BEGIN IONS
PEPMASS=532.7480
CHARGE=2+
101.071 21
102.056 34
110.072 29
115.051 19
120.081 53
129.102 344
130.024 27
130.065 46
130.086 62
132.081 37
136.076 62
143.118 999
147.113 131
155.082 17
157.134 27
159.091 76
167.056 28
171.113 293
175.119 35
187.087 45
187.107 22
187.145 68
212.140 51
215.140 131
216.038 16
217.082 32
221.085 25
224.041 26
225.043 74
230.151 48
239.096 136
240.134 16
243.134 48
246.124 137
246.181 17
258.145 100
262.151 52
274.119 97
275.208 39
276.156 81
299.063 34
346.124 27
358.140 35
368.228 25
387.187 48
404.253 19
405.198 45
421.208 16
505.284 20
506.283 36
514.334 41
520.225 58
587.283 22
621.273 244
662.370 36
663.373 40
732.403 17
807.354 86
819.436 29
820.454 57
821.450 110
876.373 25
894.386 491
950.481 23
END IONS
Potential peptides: {"AVSWTDEEK": 0.99}
Mods: none
Molecular formula: C46H69N11O18
Bond coverage: 7 of 8
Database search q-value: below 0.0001
Source protein: Uncharacterized protein YsmA (ysmA, P11469)
Organism: Bacillus subtilis
Residues whose order the peaks leave open: A1-V2
Fragment matches: 102.056 is Imm-E, 129.102 is y1-H2O, 130.086 is y1-NH3, 143.118 is a2, 147.113 is y1, 159.091 is Imm-W, 171.113 is b2, 187.107 is internal VS, 217.082 is internal TD, 230.151 is a3, 240.134 is b3-H2O, 246.124 is internal SW-CO, 258.145 is b3, 274.119 is internal SW, 276.156 is y2, 346.124 is internal TDE, 387.187 is y3-H2O, 405.198 is y3, 520.225 is y4, 621.273 is y5, 807.354 is y6, 876.373 is y7-H2O, 894.386 is y7

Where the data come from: Species sampled: Bacillus subtilis subsp. subtilis str. 168. The sample: strain: 168. Proteins were digested with trypsin. The mass spectrometer was Q Exactive.